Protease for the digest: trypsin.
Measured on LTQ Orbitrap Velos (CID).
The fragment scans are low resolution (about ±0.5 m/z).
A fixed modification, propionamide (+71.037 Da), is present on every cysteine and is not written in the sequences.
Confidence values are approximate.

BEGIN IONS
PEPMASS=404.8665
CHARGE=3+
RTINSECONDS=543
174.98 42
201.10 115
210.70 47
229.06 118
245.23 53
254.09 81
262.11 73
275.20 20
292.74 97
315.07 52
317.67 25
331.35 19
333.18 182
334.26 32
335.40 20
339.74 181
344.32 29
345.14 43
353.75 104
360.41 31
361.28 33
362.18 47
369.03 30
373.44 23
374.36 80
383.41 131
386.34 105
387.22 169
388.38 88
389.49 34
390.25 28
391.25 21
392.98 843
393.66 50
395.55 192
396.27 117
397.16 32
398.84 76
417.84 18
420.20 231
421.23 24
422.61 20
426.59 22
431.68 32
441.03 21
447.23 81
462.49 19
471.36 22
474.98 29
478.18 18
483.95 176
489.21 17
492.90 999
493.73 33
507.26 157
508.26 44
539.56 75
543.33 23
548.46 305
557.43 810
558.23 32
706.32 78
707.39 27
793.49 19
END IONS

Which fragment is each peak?
a2 = 201.10; b2 = 229.06; y5²⁺ = 254.09; y2 = 262.11; y3 = 333.18; b6²⁺ = 353.75; y4 = 420.20; y4+i = 421.23; y9-H2O²⁺ = 483.95; y9²⁺ = 492.90; y5 = 507.26; y5+i = 508.26; b5 = 543.33; y10-H2O²⁺ = 548.46; y10²⁺ = 557.43; b6 = 706.32; b6+i = 707.39

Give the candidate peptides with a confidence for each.
VEKEGYSSASR
Probability: 0.99